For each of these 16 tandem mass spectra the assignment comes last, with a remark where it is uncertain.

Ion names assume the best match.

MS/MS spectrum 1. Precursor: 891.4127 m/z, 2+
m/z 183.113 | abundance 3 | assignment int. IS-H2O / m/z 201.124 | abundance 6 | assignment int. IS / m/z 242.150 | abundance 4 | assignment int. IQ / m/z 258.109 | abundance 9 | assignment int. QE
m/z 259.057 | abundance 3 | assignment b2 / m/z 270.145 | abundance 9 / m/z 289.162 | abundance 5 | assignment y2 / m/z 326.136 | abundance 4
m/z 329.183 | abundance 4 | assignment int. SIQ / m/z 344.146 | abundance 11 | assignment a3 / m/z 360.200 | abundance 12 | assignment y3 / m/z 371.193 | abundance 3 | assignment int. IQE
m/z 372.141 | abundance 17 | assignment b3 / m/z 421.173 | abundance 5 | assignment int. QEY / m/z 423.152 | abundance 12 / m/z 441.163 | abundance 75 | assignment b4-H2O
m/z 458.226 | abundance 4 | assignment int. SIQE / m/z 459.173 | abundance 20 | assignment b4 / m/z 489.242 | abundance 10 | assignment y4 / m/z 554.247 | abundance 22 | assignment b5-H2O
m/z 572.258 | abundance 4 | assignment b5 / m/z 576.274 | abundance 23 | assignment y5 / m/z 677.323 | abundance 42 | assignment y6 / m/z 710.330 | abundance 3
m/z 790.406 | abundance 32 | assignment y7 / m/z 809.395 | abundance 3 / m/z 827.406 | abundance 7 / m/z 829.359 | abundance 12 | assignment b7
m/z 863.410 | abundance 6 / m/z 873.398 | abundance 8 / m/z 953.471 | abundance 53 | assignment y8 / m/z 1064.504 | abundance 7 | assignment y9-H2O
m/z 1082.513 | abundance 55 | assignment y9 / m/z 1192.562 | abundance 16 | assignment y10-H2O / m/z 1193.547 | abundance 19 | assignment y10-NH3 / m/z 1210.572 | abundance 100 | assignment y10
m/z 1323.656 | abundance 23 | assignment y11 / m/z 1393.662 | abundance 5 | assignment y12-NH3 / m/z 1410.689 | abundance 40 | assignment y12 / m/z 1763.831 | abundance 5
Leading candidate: (+27.99)-DDISIQEYLTSEANR, 0.90
Mass error: -0.4 ppm | Measured neutral mass: 1780.811 Da

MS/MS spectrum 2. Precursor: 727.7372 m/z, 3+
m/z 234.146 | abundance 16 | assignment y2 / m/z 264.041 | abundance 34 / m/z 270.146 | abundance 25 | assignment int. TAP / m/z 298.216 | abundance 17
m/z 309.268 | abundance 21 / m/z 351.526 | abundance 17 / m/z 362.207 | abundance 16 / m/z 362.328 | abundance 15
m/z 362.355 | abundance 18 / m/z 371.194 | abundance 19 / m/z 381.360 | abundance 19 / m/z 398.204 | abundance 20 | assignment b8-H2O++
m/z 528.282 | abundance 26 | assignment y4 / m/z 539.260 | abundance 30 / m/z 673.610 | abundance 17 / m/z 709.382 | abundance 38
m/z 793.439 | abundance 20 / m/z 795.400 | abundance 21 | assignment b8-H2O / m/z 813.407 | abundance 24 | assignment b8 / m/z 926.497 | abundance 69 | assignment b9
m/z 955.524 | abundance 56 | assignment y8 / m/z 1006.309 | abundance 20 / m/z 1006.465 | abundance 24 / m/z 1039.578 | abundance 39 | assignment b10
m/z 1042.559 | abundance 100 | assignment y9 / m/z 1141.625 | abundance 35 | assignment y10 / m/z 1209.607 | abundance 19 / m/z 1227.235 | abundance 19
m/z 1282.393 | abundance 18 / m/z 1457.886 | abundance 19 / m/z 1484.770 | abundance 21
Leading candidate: KETAPNATLLVSSLNLFFSK with an M+1 precursor, 0.90
Measured neutral mass: 2180.190 Da (M+1 peak)

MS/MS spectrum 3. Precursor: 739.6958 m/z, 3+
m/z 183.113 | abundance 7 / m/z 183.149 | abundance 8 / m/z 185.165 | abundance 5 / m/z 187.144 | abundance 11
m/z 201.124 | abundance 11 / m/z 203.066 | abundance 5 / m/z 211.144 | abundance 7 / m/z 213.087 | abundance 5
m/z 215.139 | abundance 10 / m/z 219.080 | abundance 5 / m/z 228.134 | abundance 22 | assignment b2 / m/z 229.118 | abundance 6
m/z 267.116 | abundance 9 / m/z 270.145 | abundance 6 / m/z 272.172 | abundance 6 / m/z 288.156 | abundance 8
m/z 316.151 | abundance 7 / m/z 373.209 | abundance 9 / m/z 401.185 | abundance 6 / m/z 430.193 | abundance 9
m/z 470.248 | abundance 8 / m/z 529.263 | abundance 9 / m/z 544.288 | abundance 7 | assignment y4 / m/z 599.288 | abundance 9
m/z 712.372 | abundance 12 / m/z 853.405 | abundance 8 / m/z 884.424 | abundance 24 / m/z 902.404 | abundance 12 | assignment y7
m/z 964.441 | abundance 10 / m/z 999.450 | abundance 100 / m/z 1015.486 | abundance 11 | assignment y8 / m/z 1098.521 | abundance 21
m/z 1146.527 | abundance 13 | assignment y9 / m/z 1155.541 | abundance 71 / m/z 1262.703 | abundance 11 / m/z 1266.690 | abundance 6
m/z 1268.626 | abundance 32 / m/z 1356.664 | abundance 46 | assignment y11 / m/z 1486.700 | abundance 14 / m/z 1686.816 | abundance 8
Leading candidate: INAEGFEVPLMIDENPHYK with an M+1 precursor, 0.90
Measured neutral mass: 2216.066 Da (M+1 peak)

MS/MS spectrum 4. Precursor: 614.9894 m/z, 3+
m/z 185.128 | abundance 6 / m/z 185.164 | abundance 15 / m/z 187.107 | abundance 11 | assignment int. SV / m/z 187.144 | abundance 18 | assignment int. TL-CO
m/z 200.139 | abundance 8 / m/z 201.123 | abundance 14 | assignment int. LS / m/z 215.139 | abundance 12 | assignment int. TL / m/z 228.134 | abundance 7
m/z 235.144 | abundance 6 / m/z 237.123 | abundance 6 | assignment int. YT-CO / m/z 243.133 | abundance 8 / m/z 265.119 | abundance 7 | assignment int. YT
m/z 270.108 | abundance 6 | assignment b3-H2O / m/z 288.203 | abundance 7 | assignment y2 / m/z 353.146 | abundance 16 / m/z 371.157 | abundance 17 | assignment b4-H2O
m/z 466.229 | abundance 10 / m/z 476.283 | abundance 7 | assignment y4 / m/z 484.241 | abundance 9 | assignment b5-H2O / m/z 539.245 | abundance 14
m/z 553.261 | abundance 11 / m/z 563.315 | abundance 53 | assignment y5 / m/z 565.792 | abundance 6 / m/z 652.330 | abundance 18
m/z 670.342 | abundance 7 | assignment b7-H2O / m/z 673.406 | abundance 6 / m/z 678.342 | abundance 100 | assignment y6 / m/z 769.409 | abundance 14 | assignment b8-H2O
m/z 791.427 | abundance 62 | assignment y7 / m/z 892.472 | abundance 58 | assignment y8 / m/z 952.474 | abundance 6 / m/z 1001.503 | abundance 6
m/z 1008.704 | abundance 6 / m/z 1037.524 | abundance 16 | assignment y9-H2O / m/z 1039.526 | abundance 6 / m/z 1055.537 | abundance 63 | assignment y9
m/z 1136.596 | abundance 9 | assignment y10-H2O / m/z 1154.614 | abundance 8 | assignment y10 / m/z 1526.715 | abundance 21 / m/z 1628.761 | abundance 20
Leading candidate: ESATLSVVYTLDSSTLR with an M+1 precursor, 0.99
Measured neutral mass: 1841.946 Da (M+1 peak)

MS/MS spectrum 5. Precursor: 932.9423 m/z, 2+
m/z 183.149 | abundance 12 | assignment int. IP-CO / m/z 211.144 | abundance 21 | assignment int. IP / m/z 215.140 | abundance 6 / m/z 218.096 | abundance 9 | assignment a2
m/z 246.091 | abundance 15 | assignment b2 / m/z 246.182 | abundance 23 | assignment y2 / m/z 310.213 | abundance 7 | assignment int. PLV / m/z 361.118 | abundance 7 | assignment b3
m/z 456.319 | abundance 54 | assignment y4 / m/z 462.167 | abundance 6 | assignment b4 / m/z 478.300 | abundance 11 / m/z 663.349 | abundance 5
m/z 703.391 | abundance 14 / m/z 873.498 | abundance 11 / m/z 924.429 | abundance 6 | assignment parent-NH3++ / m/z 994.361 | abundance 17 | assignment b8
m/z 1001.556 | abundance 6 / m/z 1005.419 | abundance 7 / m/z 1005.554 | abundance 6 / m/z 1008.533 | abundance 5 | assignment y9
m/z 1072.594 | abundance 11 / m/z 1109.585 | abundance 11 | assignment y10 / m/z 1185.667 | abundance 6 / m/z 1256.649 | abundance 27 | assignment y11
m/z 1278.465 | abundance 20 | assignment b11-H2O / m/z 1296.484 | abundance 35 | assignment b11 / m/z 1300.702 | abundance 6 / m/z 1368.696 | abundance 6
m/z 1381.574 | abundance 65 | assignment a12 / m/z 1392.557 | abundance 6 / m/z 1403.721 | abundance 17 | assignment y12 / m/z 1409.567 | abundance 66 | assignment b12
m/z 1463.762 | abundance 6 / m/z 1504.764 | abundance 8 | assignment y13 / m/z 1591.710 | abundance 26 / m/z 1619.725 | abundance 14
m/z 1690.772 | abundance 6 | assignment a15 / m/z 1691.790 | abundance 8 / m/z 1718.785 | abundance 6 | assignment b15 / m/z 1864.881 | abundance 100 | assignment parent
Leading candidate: NMDTFFTDQSSIPLVK plus a sodium ion in place of a proton (+21.982 Da), site not determined, 0.90
Measured neutral mass: 1863.870 Da

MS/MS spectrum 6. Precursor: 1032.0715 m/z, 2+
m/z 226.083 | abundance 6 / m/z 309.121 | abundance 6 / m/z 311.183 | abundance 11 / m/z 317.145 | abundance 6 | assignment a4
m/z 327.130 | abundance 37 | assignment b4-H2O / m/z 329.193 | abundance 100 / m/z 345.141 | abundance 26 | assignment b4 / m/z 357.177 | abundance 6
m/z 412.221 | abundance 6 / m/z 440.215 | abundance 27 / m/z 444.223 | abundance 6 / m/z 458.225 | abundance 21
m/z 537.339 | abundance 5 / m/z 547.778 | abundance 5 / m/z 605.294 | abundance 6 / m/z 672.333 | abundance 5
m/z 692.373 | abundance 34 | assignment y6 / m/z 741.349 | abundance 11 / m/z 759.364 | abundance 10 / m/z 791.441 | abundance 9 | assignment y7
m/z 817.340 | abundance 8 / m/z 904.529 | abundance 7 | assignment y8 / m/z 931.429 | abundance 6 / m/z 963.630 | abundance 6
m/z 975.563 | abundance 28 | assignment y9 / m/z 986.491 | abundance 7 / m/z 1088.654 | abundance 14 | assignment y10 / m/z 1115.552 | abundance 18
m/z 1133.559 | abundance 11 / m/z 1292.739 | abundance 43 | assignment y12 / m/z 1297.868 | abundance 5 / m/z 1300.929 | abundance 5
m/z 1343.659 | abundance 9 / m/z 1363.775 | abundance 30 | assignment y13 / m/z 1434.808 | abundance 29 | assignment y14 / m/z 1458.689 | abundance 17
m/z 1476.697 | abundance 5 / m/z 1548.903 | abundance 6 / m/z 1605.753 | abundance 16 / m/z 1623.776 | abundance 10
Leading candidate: DASAGLLAAGFIAIVPGYISR with an M+1 precursor, 0.55; alternatively DASALGLAAGFIAIVPGYISR with an M+1 precursor, 0.35
Measured neutral mass: 2062.128 Da (M+1 peak)

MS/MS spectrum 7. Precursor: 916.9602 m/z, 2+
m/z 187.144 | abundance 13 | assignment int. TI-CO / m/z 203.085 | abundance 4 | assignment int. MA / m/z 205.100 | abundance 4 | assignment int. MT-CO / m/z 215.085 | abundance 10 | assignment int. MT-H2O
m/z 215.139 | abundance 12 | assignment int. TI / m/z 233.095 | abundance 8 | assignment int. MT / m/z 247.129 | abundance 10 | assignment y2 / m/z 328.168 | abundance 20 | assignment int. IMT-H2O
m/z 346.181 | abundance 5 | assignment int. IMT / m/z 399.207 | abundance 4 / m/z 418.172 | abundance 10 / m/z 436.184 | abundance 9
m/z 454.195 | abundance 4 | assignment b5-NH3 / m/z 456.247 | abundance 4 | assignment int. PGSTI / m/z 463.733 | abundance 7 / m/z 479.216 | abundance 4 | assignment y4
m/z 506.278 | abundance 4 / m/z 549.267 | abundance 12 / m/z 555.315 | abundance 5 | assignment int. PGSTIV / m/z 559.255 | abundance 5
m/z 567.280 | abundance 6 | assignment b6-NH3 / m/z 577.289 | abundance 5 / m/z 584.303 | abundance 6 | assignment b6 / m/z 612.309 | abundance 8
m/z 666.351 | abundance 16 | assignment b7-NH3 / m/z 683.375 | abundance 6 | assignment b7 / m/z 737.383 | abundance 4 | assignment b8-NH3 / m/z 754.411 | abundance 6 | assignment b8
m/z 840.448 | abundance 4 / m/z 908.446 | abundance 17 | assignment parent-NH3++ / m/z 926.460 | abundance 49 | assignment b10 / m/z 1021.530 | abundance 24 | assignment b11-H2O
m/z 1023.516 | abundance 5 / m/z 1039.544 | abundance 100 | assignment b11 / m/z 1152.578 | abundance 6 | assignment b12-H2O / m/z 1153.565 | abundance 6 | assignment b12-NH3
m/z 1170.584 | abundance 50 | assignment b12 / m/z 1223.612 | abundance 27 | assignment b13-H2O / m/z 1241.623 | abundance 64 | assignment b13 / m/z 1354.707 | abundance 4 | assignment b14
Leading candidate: QPGSTIVAGDIMAIMTLD, 0.99
Mass error: -0.1 ppm | Measured neutral mass: 1831.906 Da

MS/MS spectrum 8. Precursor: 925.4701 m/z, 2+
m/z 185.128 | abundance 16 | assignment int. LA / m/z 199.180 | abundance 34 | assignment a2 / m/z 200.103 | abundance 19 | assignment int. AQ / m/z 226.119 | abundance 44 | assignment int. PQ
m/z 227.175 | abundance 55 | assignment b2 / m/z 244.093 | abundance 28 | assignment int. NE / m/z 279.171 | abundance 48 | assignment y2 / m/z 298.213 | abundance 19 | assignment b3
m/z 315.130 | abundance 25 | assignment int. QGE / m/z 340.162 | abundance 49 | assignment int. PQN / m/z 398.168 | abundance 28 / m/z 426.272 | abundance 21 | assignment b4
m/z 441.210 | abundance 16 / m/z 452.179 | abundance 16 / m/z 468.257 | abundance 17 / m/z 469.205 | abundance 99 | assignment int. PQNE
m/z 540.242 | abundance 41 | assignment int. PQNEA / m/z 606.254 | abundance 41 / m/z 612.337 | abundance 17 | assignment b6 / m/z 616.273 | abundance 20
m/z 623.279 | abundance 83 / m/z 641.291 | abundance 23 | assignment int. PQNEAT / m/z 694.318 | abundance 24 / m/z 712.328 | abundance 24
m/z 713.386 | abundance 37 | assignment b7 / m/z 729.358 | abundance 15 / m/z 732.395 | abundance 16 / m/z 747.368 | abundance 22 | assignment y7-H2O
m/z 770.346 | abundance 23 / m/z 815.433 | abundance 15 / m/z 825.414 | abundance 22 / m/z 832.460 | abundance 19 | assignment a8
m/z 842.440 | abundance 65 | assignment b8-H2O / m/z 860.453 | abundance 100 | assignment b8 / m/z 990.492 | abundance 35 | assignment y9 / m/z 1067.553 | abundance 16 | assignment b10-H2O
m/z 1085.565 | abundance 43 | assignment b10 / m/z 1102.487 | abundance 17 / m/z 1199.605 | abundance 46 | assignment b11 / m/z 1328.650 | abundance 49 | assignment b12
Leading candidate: LLAQGETFPQNEATALF, 0.99
Mass error: -0.1 ppm | Measured neutral mass: 1848.926 Da

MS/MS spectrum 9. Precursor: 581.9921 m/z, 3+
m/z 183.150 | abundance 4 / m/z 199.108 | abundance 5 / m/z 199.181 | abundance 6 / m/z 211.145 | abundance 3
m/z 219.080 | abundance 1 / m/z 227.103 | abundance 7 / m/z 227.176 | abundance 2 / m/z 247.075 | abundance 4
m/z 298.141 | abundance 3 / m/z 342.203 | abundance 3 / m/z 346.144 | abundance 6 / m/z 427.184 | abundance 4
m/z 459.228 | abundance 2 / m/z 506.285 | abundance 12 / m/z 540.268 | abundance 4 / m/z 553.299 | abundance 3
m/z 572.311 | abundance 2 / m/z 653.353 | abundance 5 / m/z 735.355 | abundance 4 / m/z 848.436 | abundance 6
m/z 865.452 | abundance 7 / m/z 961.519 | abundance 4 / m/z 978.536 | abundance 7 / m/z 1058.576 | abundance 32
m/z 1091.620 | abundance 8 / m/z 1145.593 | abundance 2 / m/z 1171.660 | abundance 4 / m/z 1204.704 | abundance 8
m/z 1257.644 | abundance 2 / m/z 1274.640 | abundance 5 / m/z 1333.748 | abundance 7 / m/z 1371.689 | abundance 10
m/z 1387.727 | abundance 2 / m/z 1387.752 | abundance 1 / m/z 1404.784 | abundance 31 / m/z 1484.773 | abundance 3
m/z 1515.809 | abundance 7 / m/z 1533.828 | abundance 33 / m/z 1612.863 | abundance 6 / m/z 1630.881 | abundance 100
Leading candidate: no confident match
Measured neutral mass: 1742.954 Da

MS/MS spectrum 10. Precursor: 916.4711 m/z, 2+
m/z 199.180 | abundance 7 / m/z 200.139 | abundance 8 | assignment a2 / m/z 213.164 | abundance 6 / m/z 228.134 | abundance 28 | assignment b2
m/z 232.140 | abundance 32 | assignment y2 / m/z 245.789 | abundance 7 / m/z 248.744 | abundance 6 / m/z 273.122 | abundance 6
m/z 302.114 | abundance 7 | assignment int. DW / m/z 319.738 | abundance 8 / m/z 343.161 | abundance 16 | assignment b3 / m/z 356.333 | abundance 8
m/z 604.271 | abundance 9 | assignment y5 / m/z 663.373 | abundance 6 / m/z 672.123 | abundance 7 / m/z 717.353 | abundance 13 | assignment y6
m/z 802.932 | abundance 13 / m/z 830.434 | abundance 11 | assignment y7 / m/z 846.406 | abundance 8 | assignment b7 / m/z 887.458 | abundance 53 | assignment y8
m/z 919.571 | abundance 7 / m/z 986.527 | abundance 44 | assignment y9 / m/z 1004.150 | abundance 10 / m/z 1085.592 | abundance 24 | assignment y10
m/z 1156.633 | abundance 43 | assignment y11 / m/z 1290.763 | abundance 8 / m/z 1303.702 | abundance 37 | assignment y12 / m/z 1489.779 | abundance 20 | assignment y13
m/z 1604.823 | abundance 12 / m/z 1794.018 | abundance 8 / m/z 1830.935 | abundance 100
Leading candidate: NLDWFAVVGILQEN(+0.98)GR, 0.95
Mass error: +0.7 ppm | Measured neutral mass: 1830.928 Da

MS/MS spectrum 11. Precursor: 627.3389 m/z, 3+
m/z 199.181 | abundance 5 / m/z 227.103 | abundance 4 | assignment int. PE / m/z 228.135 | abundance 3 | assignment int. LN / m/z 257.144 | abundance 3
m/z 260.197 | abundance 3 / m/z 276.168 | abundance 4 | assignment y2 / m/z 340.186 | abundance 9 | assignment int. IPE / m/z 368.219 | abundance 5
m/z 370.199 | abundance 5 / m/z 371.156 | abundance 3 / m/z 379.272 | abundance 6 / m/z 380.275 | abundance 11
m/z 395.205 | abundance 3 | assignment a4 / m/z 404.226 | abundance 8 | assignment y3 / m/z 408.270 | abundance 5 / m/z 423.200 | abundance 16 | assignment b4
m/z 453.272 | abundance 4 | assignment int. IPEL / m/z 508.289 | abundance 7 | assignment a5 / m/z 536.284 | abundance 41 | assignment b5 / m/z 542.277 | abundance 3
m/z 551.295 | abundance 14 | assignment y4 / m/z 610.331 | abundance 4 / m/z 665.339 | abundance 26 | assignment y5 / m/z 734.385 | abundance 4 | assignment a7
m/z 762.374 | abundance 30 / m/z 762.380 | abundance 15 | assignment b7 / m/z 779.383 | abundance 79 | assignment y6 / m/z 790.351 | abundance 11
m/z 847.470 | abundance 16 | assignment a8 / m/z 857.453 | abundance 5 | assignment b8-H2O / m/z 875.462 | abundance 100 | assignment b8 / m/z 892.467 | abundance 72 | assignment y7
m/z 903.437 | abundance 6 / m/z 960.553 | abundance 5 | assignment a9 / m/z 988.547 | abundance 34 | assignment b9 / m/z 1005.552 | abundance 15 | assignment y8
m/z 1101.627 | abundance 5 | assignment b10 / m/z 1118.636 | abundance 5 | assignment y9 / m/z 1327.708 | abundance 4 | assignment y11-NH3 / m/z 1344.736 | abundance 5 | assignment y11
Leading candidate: PTSHIPELILNNFQTR, 0.99
Mass error: -0.2 ppm | Measured neutral mass: 1878.995 Da

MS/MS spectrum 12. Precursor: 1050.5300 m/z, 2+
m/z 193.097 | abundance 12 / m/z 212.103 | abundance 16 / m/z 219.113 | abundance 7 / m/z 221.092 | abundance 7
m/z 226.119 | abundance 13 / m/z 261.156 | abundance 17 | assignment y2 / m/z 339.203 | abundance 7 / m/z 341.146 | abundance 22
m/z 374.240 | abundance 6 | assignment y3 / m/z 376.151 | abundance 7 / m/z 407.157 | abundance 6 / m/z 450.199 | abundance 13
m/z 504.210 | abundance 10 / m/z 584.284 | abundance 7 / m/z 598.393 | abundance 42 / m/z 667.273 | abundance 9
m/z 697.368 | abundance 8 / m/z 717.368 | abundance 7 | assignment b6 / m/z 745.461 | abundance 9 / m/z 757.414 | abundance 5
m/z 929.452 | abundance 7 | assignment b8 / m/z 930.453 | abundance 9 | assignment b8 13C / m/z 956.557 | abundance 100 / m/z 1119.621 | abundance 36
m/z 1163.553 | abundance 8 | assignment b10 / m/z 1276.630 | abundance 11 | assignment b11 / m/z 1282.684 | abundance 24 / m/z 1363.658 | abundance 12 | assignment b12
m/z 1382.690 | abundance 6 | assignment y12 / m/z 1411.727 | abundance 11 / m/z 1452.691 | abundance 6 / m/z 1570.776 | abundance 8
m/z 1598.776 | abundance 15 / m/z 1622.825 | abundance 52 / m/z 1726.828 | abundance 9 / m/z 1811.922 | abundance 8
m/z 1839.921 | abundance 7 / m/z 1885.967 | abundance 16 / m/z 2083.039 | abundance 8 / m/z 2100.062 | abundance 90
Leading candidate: VDFAQRPDSFLSSFQLNK with an M+1 precursor, 0.90
Measured neutral mass: 2099.045 Da (M+1 peak)

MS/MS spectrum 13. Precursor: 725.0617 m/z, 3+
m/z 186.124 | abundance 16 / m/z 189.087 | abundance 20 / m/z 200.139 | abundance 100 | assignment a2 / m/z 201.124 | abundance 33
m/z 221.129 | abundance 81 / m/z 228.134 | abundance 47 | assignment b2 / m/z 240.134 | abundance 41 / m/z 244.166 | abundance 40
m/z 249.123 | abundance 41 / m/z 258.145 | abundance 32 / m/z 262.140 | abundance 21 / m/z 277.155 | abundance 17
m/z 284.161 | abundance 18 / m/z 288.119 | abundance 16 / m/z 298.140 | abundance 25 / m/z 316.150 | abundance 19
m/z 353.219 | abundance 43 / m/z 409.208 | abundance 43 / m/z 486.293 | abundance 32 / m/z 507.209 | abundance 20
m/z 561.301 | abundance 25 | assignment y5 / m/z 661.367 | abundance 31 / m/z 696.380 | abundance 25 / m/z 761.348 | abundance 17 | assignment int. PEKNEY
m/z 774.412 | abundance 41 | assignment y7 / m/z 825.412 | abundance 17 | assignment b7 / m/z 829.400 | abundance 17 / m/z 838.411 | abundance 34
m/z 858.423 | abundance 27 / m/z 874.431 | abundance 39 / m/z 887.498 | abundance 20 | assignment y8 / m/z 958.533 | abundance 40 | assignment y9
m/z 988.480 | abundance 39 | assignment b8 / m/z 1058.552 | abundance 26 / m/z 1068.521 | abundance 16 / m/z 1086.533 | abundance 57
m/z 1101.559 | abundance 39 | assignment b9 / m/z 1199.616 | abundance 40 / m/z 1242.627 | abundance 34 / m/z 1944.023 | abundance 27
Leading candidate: NLPEKNEYILALNVSVNNK with an M+1 precursor, 0.99
Measured neutral mass: 2172.163 Da (M+1 peak)

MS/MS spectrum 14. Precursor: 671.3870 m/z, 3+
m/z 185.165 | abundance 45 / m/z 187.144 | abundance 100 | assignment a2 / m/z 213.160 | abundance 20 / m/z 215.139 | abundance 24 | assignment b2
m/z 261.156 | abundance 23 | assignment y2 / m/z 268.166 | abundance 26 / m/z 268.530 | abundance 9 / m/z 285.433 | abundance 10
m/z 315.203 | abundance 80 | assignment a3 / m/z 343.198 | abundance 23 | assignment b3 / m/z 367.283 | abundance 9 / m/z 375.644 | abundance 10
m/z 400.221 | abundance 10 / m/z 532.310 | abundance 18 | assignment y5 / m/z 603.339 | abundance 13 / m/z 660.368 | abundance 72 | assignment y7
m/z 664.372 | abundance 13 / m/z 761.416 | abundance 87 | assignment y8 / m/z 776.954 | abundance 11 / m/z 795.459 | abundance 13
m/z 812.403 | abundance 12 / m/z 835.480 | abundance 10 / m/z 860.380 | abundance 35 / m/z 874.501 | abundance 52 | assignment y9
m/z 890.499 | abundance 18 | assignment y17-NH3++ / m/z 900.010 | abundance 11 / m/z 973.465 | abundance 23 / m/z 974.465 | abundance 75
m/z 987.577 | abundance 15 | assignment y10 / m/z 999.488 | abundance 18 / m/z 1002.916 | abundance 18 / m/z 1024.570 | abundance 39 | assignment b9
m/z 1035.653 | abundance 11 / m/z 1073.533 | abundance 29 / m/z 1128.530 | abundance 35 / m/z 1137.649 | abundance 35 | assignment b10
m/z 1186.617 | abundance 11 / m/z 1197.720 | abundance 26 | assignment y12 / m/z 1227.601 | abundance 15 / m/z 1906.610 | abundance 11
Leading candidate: TIQVEDKPIILTGASAINK with an M+1 precursor, 0.99
Measured neutral mass: 2011.139 Da (M+1 peak)

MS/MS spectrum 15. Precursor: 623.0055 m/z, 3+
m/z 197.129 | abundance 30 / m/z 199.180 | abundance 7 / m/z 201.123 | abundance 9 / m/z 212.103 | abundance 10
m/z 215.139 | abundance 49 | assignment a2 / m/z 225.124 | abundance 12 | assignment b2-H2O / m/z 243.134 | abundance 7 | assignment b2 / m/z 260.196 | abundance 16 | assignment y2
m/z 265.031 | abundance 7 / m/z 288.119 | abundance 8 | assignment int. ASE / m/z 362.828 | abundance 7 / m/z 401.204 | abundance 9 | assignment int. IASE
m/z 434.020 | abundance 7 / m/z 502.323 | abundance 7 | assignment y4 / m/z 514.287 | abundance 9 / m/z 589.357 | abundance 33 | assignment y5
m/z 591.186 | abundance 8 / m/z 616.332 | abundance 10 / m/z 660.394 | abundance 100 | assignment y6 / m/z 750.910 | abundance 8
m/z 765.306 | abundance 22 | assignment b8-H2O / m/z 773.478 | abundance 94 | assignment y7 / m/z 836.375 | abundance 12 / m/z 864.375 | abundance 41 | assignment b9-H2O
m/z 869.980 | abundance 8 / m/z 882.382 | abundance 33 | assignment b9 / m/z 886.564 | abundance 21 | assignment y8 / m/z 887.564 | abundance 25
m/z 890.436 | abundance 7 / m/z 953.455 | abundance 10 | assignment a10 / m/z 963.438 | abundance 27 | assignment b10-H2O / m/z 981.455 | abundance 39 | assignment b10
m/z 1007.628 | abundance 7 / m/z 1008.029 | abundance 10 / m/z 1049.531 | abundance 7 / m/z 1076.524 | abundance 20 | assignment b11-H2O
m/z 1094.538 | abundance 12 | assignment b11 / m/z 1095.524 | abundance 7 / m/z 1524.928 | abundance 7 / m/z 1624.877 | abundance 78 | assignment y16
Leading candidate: EIGDGTTSVVIIASELLK + a sodium ion in place of a proton (+21.982 Da) (site open), 0.40
Measured neutral mass: 1865.995 Da

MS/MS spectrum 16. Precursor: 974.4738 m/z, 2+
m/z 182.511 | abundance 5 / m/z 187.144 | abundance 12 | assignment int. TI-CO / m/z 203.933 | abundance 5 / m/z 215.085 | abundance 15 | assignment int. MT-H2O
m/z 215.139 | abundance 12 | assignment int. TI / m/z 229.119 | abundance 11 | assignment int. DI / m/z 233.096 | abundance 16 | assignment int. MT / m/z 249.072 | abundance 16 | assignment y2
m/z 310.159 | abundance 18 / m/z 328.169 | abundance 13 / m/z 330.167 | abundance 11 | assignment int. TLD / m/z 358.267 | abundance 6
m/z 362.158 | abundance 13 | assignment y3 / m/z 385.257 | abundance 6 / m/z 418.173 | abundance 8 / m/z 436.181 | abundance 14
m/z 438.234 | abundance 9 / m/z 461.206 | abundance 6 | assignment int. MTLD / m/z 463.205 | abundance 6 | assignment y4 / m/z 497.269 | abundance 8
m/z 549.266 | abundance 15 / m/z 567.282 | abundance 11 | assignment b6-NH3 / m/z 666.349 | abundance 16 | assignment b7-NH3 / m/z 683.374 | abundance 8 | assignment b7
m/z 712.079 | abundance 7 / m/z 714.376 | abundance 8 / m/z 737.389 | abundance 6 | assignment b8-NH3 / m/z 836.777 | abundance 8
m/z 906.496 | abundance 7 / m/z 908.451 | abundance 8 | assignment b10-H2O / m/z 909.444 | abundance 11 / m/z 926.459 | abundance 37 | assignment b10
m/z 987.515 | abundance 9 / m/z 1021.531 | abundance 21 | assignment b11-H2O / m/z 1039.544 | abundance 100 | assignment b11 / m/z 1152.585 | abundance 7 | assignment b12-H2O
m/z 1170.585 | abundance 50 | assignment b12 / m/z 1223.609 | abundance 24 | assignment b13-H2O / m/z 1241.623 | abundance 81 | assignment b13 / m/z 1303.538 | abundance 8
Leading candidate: QPGSTIVAGDIMAIMTLDD, 0.90
Mass error: +0.1 ppm | Measured neutral mass: 1946.933 Da

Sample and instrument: The sample analysed here came from Saccharomyces cerevisiae. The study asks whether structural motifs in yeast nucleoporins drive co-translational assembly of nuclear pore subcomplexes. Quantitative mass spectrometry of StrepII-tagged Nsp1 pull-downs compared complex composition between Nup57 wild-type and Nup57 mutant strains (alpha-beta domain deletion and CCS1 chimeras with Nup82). Proteins were digested with trypsin. Note that the instrument was Orbitrap Fusion Lumos. Fragment m/z values are singly charged equivalents where a charge could be assigned, and as recorded otherwise.